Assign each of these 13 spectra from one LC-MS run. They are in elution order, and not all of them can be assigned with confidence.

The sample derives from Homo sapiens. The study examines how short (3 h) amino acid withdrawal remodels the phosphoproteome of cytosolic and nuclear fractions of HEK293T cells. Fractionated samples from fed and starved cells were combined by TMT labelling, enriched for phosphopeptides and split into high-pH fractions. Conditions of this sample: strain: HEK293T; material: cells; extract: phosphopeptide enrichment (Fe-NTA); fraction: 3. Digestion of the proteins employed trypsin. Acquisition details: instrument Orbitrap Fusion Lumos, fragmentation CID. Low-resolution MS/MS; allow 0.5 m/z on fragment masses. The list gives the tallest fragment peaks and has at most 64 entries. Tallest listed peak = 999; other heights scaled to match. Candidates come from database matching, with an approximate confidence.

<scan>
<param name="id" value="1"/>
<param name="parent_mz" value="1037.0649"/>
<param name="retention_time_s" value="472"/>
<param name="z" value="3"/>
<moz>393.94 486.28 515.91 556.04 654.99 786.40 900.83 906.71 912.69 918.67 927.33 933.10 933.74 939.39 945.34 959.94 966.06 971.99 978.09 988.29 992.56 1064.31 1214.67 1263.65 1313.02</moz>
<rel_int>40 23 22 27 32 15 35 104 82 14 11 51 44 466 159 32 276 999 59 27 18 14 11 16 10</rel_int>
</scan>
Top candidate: unassigned

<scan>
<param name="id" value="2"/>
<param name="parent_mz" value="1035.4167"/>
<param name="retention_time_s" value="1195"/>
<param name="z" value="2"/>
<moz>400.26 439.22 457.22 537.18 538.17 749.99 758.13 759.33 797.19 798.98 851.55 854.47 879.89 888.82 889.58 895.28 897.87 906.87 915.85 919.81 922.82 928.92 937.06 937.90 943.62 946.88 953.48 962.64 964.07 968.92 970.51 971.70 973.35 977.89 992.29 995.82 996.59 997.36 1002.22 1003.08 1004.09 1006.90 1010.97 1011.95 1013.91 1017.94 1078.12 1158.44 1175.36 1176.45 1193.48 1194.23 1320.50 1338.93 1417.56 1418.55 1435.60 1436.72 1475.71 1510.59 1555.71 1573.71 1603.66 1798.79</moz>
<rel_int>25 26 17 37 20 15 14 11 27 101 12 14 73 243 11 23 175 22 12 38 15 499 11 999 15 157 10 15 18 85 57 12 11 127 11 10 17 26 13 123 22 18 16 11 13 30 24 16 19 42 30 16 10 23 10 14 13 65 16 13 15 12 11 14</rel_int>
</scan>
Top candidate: [TMT6plex]-S[Phospho]AS[Phospho]PYPSHSLSS[Phospho]PQR
Estimated probability: 0.45
Could also be: [TMT6plex]-SAS[Phospho]PY[Phospho]PSHSLSS[Phospho]PQR (0.10); [TMT6plex]-S[Phospho]AS[Phospho]PYPSHSLS[Phospho]SPQR (0.05); [TMT6plex]-S[Phospho]ASPY[Phospho]PSHSLSS[Phospho]PQR (0.05)
Ion assignments for the first candidate: {"400.26": "y(3)", "537.18": "b(3)-H3PO4", "797.19": "b(5)-H3PO4", "895.28": "b(5)"}

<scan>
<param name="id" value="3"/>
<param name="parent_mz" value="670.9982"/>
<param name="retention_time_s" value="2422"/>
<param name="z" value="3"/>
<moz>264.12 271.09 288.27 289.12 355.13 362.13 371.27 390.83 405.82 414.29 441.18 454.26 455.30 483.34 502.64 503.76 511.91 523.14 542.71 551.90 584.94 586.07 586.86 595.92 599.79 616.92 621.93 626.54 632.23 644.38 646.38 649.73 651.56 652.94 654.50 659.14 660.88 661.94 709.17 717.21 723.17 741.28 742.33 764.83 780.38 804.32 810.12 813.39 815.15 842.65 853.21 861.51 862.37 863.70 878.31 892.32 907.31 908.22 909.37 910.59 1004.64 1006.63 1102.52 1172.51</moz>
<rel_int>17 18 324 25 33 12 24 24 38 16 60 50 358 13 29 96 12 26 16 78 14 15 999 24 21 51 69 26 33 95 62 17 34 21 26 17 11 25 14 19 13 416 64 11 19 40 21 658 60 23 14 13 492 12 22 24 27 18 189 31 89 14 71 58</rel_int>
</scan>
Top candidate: [TMT6plex]-PRPEAEPPS[Phospho]PPSGDLR
Estimated probability: 0.98
Precursor mass error: -2.3 ppm
Explained intensity: 69%
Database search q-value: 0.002
Source protein: TBC1 domain family member 22A (TBC1D22A, Q8WUA7)
Protein's organism: Homo sapiens
Order not shown by the fragments: P1-A5, P7-S9, P11-D14, L15-R16
Ion assignments: {"288.27": "y(2)", "371.27": "y(7)^2", "390.83": "b(5)^2", "405.82": "y(8)-H3PO4^2", "454.26": "y(9)-H3PO4^2", "551.90": "y(10)^2", "586.86": "b(9)-H3PO4^2", "644.38": "y(6)", "741.28": "y(7)", "742.33": "y(7) M+1", "813.39": "b(14)-H3PO4^2", "862.37": "b(14)^2", "909.37": "b(6)", "1004.64": "y(10)-H3PO4", "1102.52": "y(10)"}

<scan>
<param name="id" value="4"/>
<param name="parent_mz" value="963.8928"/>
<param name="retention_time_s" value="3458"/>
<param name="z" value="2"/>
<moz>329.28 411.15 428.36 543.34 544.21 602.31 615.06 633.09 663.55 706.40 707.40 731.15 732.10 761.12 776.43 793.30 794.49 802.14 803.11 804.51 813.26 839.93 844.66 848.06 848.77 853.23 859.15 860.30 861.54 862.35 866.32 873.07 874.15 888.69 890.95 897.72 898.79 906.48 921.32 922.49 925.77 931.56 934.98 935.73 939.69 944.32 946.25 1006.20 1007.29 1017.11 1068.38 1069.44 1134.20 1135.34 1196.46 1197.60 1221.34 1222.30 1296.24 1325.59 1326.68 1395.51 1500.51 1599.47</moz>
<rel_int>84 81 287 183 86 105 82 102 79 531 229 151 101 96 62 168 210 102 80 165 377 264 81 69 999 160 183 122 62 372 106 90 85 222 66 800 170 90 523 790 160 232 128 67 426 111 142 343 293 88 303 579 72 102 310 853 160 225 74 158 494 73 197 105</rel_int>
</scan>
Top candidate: [TMT6plex]-VVDYSQFQES[Phospho]DDAD
Estimated probability: 0.99
Precursor mass error: -3.1 ppm
Explained intensity: 30%
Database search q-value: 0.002
Source protein: Nuclear ubiquitous casein and cyclin-dependent kinase substrate 1 (NUCKS1, Q9H1E3)
Protein's organism: Homo sapiens
Order not shown by the fragments: S10-D14
Ion assignments: {"329.28": "b(1)", "428.36": "b(2)", "543.34": "b(3)", "544.21": "b(3) M+1", "633.09": "y(6)-H3PO4", "706.40": "b(4)", "707.40": "b(4) M+1", "731.15": "y(6)", "761.12": "y(7)-H3PO4", "776.43": "b(5)-NH3", "793.30": "b(5)", "859.15": "y(7)", "860.30": "y(7) M+1", "921.32": "b(6)", "1006.20": "y(8)", "1068.38": "b(7)", "1134.20": "y(9)", "1196.46": "b(8)", "1221.34": "y(10)", "1325.59": "b(9)", "1500.51": "y(13)-H3PO4"}

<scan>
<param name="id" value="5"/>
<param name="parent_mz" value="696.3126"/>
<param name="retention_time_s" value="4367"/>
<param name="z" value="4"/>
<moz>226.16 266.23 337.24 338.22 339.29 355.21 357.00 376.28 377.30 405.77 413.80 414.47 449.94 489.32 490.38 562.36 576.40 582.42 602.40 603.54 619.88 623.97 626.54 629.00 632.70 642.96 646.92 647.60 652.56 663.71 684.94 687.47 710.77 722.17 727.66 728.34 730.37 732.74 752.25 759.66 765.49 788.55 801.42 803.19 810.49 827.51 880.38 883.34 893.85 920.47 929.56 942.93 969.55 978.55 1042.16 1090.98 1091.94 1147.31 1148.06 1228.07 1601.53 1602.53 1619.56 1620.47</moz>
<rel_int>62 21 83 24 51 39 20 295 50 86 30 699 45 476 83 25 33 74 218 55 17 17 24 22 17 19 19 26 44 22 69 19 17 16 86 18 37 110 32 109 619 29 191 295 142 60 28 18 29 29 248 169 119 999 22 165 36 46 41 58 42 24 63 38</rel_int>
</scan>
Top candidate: [TMT6plex]-RES[Phospho]ES[Phospho]ES[Phospho]DETPPAAPQLIK[TMT6plex]
Estimated probability: 0.85
Precursor mass error: -3.8 ppm
Explained intensity: 67%
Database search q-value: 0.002
Source protein: H/ACA ribonucleoprotein complex subunit DKC1 (DKC1, O60832)
Protein's organism: Homo sapiens
Order not shown by the fragments: R1-E9
Ion assignments: {"376.28": "y(1)", "377.30": "y(1) M+1", "414.47": "y(5)^2", "449.94": "y(6)^2", "489.32": "y(2)", "490.38": "y(2) M+1", "582.42": "y(9)^2", "602.40": "y(3)", "603.54": "y(3) M+1", "710.77": "b(9)-H3PO4^2", "730.37": "y(4)", "759.66": "b(9)^2", "801.42": "b(10)-H2O^2", "810.49": "y(5)-NH3 or b(10)^2", "827.51": "y(5)", "880.38": "b(5)-H3PO4", "893.85": "b(13)-H3PO4^2", "929.56": "b(14)-H3PO4^2", "942.93": "b(13)^2", "969.55": "y(7)", "978.55": "b(14)^2", "1090.98": "b(16)^2", "1147.31": "b(17)^2", "1601.53": "b(10)-H2O", "1602.53": "b(10)-H2O M+1", "1619.56": "b(10)", "1620.47": "b(10) M+1"}

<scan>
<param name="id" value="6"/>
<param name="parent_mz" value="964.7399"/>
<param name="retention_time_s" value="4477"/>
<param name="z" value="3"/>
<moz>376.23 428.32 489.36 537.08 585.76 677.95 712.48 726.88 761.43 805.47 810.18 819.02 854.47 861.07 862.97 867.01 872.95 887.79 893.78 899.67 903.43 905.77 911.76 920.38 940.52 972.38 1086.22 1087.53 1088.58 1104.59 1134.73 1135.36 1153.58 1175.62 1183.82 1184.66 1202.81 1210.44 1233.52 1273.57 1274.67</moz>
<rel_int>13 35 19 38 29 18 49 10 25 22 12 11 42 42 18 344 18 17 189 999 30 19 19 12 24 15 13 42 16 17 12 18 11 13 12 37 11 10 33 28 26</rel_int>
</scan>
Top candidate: [TMT6plex]-VVPGQFDDADS[Phospho]S[Phospho]DS[Phospho]ENRDLK[TMT6plex]
Estimated probability: 0.99
Precursor mass error: -3.2 ppm
Explained intensity: 13%
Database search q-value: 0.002
Source protein: Serine/threonine-protein kinase RIO1 (RIOK1, Q9BRS2)
Protein's organism: Homo sapiens
Order not shown by the fragments: V1-V2, P3-D8, A9-D10, S11-D13, S14-K20
Ion assignments: {"428.32": "b(2)", "537.08": "y(7)-H3PO4^2", "585.76": "y(7)^2", "761.43": "y(10)-H3PO4^2", "854.47": "y(12)-H3PO4^2", "903.43": "y(12)^2", "1087.53": "b(8)", "1088.58": "b(8) M+1", "1273.57": "b(10)", "1274.67": "b(10) M+1"}

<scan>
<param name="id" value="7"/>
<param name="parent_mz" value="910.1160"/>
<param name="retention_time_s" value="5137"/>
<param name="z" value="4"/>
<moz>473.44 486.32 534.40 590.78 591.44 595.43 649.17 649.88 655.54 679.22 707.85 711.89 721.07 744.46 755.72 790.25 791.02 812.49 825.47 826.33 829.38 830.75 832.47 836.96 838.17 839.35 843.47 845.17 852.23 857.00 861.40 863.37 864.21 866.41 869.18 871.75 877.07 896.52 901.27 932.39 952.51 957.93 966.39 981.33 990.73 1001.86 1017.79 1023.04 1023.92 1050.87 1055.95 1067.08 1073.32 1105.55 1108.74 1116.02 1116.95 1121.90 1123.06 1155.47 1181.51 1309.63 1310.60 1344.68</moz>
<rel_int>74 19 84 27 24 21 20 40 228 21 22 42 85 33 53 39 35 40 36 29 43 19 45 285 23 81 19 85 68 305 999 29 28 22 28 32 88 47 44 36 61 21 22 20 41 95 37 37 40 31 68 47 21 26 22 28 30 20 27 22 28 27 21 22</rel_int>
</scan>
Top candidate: [TMT6plex]-IHDLEDDLEMS[Phospho]S[Phospho]DAS[Phospho]DAS[Phospho]GEEGGRVPK[TMT6plex]
Estimated probability: 0.95
Precursor mass error: -2.1 ppm
Explained intensity: 19%
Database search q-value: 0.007
Source protein: General transcription factor IIF subunit 1 (GTF2F1, P35269)
Protein's organism: Homo sapiens
Order not shown by the fragments: I1-D3, L4-D6, L8-E9, S11-A14, S15-D16, A17-V25, P26-K27
Ion assignments: {"473.44": "y(2)", "534.40": "b(7)^2", "595.43": "b(3)", "655.54": "b(9)^2", "721.07": "b(10)^2", "839.35": "y(13)^2", "896.52": "b(13)-H3PO4^2", "952.51": "b(6)", "1116.02": "y(18)-H3PO4^2", "1121.90": "b(16)^2", "1309.63": "b(9)", "1310.60": "b(9) M+1"}

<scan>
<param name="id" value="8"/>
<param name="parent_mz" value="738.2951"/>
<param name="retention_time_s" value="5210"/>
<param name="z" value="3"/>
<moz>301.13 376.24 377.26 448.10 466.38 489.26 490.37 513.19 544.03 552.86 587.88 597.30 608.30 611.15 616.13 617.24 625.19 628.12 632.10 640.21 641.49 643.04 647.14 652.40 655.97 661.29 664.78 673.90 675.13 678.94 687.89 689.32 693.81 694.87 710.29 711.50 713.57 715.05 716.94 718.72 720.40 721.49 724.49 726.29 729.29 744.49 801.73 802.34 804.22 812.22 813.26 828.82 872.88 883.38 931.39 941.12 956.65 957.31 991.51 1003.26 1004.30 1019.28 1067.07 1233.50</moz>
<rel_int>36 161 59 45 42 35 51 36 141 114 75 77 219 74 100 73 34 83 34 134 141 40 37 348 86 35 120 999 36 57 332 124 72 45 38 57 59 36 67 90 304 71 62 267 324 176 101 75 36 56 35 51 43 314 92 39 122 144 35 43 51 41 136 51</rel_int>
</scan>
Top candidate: [TMT6plex]-AEGEWEDQEALDYFS[Phospho]D
Estimated probability: 0.90
Precursor mass error: -4.1 ppm
Explained intensity: 34%
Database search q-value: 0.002
Source protein: Bcl-2-associated transcription factor 1 (BCLAF1, Q9NYF8)
Protein's organism: Homo sapiens
Order not shown by the fragments: A1-E4, D7-Q8, S15-D16
Ion assignments: {"448.10": "y(3)", "513.19": "y(4)-H3PO4", "587.88": "b(8)^2", "611.15": "y(4)", "616.13": "b(4)", "628.12": "y(5)-H3PO4", "652.40": "b(9)^2", "687.89": "b(10)^2", "726.29": "y(5)", "744.49": "b(11)^2", "801.73": "b(12)^2", "802.34": "b(5)", "812.22": "y(7)-H3PO4", "813.26": "y(7)-H3PO4 M+1", "883.38": "b(13)^2", "931.39": "b(6)", "957.31": "b(14)^2", "991.51": "b(15)-H3PO4^2"}

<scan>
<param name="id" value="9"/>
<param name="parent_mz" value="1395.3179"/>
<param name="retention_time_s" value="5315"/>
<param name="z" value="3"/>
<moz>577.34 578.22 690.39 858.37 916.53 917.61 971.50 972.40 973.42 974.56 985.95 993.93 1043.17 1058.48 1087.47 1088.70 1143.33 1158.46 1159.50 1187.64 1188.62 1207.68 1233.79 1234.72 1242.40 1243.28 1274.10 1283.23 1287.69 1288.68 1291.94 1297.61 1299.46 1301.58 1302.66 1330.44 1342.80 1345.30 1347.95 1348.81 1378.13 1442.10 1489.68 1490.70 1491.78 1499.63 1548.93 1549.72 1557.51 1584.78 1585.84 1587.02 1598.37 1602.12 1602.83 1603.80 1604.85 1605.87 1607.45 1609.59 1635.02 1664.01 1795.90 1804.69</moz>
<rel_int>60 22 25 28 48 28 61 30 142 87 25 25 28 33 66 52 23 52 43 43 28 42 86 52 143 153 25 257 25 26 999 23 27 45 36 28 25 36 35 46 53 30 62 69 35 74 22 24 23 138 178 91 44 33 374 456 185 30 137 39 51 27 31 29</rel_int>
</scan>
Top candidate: [TMT6plex]-IEEQELSENTSLPAEEANGSLS[Phospho]EEEAN[Deamidated]GPELGSGK[TMT6plex]
Estimated probability: 0.75
Could also be: [TMT6plex]-IEEQELSENTSLPAEEAN[Deamidated]GSLS[Phospho]EEEANGPELGSGK[TMT6plex] (0.10)
Source protein: Telomerase Cajal body protein 1 (WRAP53, Q9BUR4)
Protein's organism: Homo sapiens
Ion assignments for the first candidate: {"577.34": "y(4)", "578.22": "y(4) M+1", "690.39": "y(5)", "858.37": "b(5)", "916.53": "y(7)", "917.61": "y(7) M+1", "971.50": "b(6)", "972.40": "b(6) M+1", "973.42": "y(8)", "974.56": "y(8) M+1", "985.95": "y(17)^2", "993.93": "y(18)-H3PO4^2", "1043.17": "y(18)^2", "1058.48": "b(7)", "1158.46": "y(21)-H3PO4^2", "1187.64": "b(8)", "1188.62": "b(8) M+1", "1207.68": "y(21)^2", "1243.28": "y(22)^2", "1288.68": "y(11)", "1291.94": "y(23)^2", "1301.58": "b(9)", "1302.66": "b(9) M+1", "1342.80": "y(25)-H3PO4^2", "1442.10": "y(26)^2", "1489.68": "b(11)", "1584.78": "b(12)-H2O", "1585.84": "b(28)-H3PO4^2 or b(12)-NH3", "1602.83": "b(12)", "1603.80": "b(12) M+1", "1607.45": "y(29)^2"}

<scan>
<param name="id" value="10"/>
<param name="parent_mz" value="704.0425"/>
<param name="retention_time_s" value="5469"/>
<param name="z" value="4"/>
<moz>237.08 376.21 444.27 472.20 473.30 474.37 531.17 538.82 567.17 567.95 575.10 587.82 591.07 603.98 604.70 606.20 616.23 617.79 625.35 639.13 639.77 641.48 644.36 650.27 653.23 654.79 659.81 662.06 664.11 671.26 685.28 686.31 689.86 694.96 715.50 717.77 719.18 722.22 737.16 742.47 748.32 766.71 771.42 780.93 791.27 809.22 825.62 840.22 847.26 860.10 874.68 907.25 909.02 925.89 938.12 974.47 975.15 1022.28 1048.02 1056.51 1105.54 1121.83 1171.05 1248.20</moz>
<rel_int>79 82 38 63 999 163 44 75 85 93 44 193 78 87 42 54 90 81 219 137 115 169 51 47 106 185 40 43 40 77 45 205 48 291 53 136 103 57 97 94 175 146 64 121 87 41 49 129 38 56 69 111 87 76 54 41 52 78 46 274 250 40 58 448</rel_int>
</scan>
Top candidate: [TMT6plex]-S[Phospho]VAS[Phospho]NQS[Phospho]EMEFSSLQDMPK[TMT6plex]
Estimated probability: 0.85
Precursor mass error: -4.8 ppm
Explained intensity: 40%
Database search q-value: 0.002
Source protein: Cell cycle and apoptosis regulator protein 2 (CCAR2, Q8N163)
Protein's organism: Homo sapiens
Order not shown by the fragments: S1-A3, S4-E8, M9-E10, S12-L14
Ion assignments: {"376.21": "y(1)", "473.30": "y(2)", "474.37": "y(2) M+1", "567.17": "b(3)", "567.95": "y(8)^2", "641.48": "y(9)^2", "653.23": "b(9)-H3PO4^2", "717.77": "b(10)-H3PO4^2", "719.18": "y(4)", "766.71": "b(10)^2", "771.42": "y(11)^2", "791.27": "b(11)-H3PO4^2", "840.22": "b(11)^2", "847.26": "y(5)", "1048.02": "b(15)^2", "1056.51": "b(16)-H3PO4^2", "1105.54": "b(16)^2"}

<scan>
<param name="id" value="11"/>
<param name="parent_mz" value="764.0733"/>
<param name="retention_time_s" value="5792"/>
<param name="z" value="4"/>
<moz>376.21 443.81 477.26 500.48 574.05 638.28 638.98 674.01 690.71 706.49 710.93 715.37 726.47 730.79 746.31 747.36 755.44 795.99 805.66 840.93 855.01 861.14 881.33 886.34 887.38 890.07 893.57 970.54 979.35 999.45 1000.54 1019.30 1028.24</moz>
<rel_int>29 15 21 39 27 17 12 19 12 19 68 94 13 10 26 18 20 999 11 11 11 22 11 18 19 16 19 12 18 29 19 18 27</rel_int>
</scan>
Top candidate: [TMT6plex]-LSLNNDIFEANS[Phospho]DS[Phospho]DQQS[Phospho]ETK[TMT6plex]
Estimated probability: 0.55
Could also be: [TMT6plex]-LSLNNDIFEANSDS[Phospho]DQQS[Phospho]ET[Phospho]K[TMT6plex] (0.10); [TMT6plex]-LSLNNDIFEANS[Phospho]DSDQQS[Phospho]ET[Phospho]K[TMT6plex] (0.10); [TMT6plex]-LSLNNDIFEANS[Phospho]DS[Phospho]DQQSET[Phospho]K[TMT6plex] (0.05)
Ion assignments for the first candidate: {"376.21": "y(1)", "477.26": "y(2)", "999.45": "b(7)", "1000.54": "b(7) M+1"}

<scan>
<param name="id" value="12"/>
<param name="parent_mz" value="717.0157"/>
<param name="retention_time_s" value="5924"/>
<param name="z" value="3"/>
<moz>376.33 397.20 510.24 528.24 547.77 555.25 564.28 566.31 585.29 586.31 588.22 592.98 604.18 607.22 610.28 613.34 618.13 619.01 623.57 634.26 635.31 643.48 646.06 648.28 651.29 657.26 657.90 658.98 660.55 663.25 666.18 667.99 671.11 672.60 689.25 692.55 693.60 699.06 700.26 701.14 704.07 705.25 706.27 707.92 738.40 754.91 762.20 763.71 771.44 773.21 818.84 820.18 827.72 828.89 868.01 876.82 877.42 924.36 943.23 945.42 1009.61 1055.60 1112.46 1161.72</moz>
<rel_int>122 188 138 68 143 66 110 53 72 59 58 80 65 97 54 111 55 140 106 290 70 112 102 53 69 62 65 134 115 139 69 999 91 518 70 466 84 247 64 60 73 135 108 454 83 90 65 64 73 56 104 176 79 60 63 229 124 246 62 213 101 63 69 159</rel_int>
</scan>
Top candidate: [TMT6plex]-VQDTS[Phospho]NTGLGEDIIHQL
Estimated probability: 0.50
Could also be: [TMT6plex]-VQDT[Phospho]SNTGLGEDIIHQL (0.30); [TMT6plex]-VQDTSNT[Phospho]GLGEDIIHQL (0.10)
Source protein: WD repeat-containing protein 75 (WDR75, Q8IWA0)
Protein's organism: Homo sapiens
Ion assignments for the first candidate: {"397.20": "y(3)", "510.24": "y(4)", "547.77": "y(10)^2 or b(8)-H2O^2", "555.25": "b(3)-NH3", "564.28": "b(9)-H3PO4^2", "592.98": "b(10)-H3PO4^2", "613.34": "b(9)^2", "623.57": "y(5)", "657.26": "b(11)-H3PO4^2", "738.40": "y(6)", "754.91": "b(12)-H2O^2", "771.44": "b(13)-H3PO4^2", "820.18": "b(13)^2", "876.82": "b(14)^2", "924.36": "y(8)", "945.42": "b(15)^2", "1009.61": "b(16)^2", "1055.60": "b(7)", "1112.46": "b(8)"}

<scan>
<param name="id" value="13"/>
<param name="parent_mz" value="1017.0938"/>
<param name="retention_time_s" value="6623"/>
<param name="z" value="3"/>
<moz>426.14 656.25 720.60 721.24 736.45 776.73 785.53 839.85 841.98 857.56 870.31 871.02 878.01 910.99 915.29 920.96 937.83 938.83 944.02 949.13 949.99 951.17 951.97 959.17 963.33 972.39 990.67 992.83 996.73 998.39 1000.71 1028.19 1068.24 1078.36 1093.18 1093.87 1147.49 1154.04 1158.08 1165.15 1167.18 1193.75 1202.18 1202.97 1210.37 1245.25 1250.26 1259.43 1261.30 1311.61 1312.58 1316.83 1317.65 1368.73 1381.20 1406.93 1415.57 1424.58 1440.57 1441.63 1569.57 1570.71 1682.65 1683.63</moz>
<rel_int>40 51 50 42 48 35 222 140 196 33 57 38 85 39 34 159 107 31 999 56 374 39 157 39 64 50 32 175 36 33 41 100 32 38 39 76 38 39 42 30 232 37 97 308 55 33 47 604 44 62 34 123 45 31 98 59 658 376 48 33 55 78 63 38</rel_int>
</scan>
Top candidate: [TMT6plex]-ALGGEDS[Phospho]ENEEELGDEAMM[Oxidation]ALDQSLA
Estimated probability: 0.35
Could also be: [TMT6plex]-ALGGEDS[Phospho]ENEEELGDEAM[Oxidation]MALDQSLA (0.20)
Ion assignments for the first candidate: {"785.53": "b(12)^2", "841.98": "b(13)^2", "992.83": "b(16)^2", "1028.19": "b(17)^2", "1158.08": "b(19)-H2O^2", "1167.18": "b(19)^2", "1202.97": "b(20)^2", "1259.43": "b(21)^2", "1311.61": "b(10)", "1312.58": "b(10) M+1", "1316.83": "b(22)^2", "1440.57": "b(11)", "1441.63": "b(11) M+1", "1569.57": "b(12)", "1682.65": "b(13)", "1683.63": "b(13) M+1"}